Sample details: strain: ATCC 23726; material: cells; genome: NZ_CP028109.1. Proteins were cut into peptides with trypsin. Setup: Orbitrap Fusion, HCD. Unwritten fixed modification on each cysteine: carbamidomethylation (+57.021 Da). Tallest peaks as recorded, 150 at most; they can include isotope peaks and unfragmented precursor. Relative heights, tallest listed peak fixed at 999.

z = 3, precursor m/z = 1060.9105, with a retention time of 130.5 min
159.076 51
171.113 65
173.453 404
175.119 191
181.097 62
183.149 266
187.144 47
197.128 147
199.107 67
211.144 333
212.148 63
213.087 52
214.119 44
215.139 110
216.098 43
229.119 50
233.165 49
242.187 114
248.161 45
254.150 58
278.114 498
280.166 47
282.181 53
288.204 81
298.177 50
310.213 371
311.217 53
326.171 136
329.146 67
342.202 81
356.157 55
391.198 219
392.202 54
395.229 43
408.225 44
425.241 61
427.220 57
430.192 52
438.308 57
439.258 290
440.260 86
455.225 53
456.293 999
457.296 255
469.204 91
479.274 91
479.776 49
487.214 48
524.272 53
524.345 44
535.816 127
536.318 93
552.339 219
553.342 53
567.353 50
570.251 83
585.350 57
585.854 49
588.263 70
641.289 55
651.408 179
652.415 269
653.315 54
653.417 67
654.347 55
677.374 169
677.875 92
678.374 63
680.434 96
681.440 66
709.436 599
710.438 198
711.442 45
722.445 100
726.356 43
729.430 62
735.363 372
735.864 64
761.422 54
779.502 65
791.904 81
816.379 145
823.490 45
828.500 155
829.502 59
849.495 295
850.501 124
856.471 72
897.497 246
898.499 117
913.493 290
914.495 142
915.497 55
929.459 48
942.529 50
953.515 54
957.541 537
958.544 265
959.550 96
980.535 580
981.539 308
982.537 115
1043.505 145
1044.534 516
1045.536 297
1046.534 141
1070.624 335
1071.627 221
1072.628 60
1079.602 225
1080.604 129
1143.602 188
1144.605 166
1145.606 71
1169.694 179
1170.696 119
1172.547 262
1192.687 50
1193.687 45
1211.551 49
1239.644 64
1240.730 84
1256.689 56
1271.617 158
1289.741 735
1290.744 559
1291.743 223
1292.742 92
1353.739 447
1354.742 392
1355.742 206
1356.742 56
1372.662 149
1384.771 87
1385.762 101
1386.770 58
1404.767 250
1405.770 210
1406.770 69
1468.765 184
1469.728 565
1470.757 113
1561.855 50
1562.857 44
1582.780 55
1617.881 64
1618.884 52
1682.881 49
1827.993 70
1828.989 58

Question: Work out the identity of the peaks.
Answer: 175.119 y1, 288.204 y2, 456.293 y4, 652.415 y6, 709.436 y7, 856.471 y8, 913.493 y9, 1044.534 y10, 1143.602 y11, 1256.689 y12, 1353.739 y13, 677.374 y13++, 1468.765 y14, 278.114 b2, 391.198 b3, 729.430 b6, 828.500 b7, 957.541 b8, 479.274 b8++, 1070.624 b9, 535.816 b9++, 1169.694 b10, 585.350 b10++, 1240.730 b11, 1827.993 b18, 849.495 y9-CH4SO, 980.535 y10-CH4SO, 1079.602 y11-CH4SO, 1192.687 y12-CH4SO, 1289.741 y13-CH4SO, 1404.767 y14-CH4SO, 1617.881 y17-CH4SO, 159.076 int. TG, 171.113 int. VA, 183.149 int. PL-CO, 197.128 int. PV, 211.144 int. PL, 213.087 int. DP, 214.119 int. GGV, 216.098 int. GTG, 229.119 int. VE, 242.187 int. LK, 254.150 int. GPV, 282.181 int. PAI, 310.213 int. PLV, 326.171 int. DPL, 329.146 int. GGVD, 342.202 int. LVE, 425.241 int. VDPL, 438.308 int. KPLV, 439.258 int. PLVE, 552.339 int. PLVEI, 651.408 int. PLVEIV, 212.148 int. PL 13C, 311.217 int. PLV 13C, 392.202 b3 13C, 440.260 int. PLVE 13C, 457.296 y4 13C, 479.776 b8++ 13C, 536.318 b9++ 13C, 553.342 int. PLVEI 13C, 585.854 b10++ 13C, 653.417 y6 13C, 677.875 y13++ 13C, 678.374 y13++ 13C2, 710.438 y7 13C, 711.442 y7 13C2, 829.502 b7 13C, 850.501 y9-CH4SO 13C, 914.495 y9 13C, 915.497 y9 13C2, 958.544 b8 13C, 959.550 b8 13C2, 981.539 y10-CH4SO 13C, 982.537 y10-CH4SO 13C2, 1045.536 y10 13C, 1046.534 y10 13C2, 1071.627 b9 13C, 1072.628 b9 13C2, 1080.604 y11-CH4SO 13C, 1144.605 y11 13C, 1145.606 y11 13C2, 1170.696 b10 13C, 1193.687 y12-CH4SO 13C, 1290.744 y13-CH4SO 13C, 1291.743 y13-CH4SO 13C2, 1292.742 y13-CH4SO 13C3, 1354.742 y13 13C, 1355.742 y13 13C2, 1356.742 y13 13C3, 1405.770 y14-CH4SO 13C, 1406.770 y14-CH4SO 13C2, 1618.884 y17-CH4SO 13C, 1828.989 b18 13C

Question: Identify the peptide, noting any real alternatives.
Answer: YNLKPLVEIVATGTGGVDPLVMGM(ox)GPVPAIR (95%) / YNLKPLVEIVATGTGGVDPLVM(ox)GMGPVPAIR (5%)

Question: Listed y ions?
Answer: y1, y2, y4, y6, y7, y8, y9, y10, y11, y12, y13 and y14.

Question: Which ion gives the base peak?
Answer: The ion y4 accounts for m/z 456.293: the last 4 residues (PAIR), charge 1+.

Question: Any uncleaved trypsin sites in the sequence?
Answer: Count: 0.

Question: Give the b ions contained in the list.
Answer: b2, b3, b6, b7, b8, b9, b10, b11 and b18.